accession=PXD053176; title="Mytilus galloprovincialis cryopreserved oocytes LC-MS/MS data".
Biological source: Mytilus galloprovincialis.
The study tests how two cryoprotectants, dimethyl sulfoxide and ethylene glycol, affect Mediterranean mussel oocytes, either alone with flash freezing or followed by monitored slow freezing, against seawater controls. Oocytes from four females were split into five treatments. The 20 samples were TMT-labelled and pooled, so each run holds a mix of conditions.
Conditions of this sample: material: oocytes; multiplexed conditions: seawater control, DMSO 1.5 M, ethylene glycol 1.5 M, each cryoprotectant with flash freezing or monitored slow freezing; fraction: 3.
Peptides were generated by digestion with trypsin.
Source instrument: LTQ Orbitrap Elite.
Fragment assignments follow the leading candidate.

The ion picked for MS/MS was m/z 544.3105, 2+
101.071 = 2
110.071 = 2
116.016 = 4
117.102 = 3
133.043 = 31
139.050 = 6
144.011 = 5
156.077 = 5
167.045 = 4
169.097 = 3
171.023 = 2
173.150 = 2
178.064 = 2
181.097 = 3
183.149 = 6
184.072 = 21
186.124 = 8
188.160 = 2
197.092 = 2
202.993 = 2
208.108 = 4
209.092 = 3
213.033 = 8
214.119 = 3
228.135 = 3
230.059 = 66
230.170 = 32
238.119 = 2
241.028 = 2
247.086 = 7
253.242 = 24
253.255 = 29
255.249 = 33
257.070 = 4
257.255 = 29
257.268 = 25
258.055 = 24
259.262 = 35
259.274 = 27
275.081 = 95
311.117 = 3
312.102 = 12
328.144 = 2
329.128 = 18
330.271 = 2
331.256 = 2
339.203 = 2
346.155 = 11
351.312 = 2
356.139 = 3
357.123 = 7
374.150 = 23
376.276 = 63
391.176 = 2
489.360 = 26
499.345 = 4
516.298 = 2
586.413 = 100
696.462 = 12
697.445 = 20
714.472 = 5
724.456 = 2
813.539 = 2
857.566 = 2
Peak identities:
101.071 Imm-Q
133.043 a1
186.124 int(NV-CO)
214.119 int(NV)
228.135 int(VQ)
230.170 whole tag
247.086 a2
257.070 b2-H2O
258.055 b2-NH3
275.081 b2
339.203 int(QPI)
346.155 a3
356.139 b3-H2O
357.123 b3-NH3
374.150 b3
376.276 y1
489.360 y2
586.413 y3
696.462 y4-H2O
697.445 y4-NH3
714.472 y4
813.539 y5
Leading candidate: C(cam)NVQPIK(tmt) (confident)
PTMs: carbamidomethylation on C1 and a TMT 6/10/11-plex tag on K7; Calculated monoisotopic mass: 1086.6059 Da; Precursor mass error: +0.5 ppm; Bond coverage: 5 of 6; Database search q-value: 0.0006; Protein's organism: Mytilus galloprovincialis; Observed mass: 1086.606 Da; Order not fixed by the main ion series: C1-N2